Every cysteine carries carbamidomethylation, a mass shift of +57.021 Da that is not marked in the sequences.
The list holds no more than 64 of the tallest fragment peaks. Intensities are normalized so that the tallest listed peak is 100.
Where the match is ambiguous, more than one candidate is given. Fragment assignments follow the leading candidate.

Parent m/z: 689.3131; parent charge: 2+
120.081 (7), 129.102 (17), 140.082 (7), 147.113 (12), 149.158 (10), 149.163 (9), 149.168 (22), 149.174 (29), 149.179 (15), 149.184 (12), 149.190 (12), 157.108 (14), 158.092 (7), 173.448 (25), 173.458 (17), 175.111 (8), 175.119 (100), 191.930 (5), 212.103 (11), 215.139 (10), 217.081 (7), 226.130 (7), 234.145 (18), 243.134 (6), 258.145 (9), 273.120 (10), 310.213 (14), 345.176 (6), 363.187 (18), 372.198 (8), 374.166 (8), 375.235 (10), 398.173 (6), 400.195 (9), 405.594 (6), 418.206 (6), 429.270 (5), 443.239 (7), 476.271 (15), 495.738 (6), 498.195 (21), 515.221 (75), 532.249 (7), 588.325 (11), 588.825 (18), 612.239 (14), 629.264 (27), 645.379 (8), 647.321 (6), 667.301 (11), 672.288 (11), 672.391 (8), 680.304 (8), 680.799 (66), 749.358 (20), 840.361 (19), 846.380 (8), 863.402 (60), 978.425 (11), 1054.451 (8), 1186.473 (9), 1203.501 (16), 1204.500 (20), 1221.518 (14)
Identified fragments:
mz,ion
175.119,y1
515.221,b4
680.799,parent-NH3^2
863.402,y7
629.264,b5
498.195,b4-NH3
1204.500,b10 13C
749.358,y6
840.361,b7
1203.501,b10
1221.518,y10
157.108,y1-H2O
612.239,b5-NH3
978.425,y8
212.103,internal NP
273.120,y2-NH3
1186.473,b10-NH3
400.195,b3
680.304,parent-H2O^2
374.166,y3-NH3
846.380,y7-NH3
372.198,a3
120.081,F immonium
217.081,internal TD
158.092,y1-NH3
ID: RNEDNPNFTDR 0.99
Molecular formula: C55H84N20O22; Matched intensity: 56%; Bond coverage: 6 of 10; Protein: Lysine--tRNA ligase (lysS, Q8RG52); Residues: 390-400; Protein's organism: Fusobacterium nucleatum; Stretches of unproven order: N2-E3, P6-N7, F8-D10

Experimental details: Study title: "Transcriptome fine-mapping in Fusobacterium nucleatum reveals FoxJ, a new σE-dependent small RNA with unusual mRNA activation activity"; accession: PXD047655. Species: Fusobacterium nucleatum subsp. nucleatum ATCC 23726. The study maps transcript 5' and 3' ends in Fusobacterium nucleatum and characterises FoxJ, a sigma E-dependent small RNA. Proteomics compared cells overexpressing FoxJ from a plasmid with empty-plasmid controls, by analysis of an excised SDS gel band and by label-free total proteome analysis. Recorded for this sample: strain: ATCC 23726; material: cells; genome: NZ_CP028109.1. Protease used: trypsin. Instrument: Orbitrap Fusion; fragmentation: HCD.